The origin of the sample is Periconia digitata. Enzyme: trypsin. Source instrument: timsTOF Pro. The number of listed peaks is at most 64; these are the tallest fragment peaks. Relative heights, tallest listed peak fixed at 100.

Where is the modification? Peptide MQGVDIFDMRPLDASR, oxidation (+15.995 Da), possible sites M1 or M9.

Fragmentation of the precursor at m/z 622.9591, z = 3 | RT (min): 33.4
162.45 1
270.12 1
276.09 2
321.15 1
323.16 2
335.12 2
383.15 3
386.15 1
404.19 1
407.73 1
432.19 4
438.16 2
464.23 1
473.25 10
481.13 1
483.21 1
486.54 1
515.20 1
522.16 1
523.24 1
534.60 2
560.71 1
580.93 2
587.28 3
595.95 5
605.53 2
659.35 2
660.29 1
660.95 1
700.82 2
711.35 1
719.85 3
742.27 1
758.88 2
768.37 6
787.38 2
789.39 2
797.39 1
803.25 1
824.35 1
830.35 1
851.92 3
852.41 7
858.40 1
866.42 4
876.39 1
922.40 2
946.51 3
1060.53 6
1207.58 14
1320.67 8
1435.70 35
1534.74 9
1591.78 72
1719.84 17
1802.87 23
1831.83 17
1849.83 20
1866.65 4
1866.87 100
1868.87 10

Modification site M1, peptide M[+15.9949]QGVDIFDMRPLDASR. Judged by y12 at 1435.70, y14 at 1591.78 and y15 at 1719.84, the fit is to M1 and not to M9.

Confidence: very high, 99%
Matched peaks: 1866.87 prec, 1591.78 y14, 1435.70 y12, 1719.84 y15, 1207.58 y10, 473.25 y8++, 1320.67 y11, 432.19 b4, 851.92 y15-NH3++, 787.38 y14-H2O++, 758.88 y13-H2O++, 922.40 b8, 858.40 b8-CH4SO, 660.29 b6, 404.19 a4, 407.73 y7++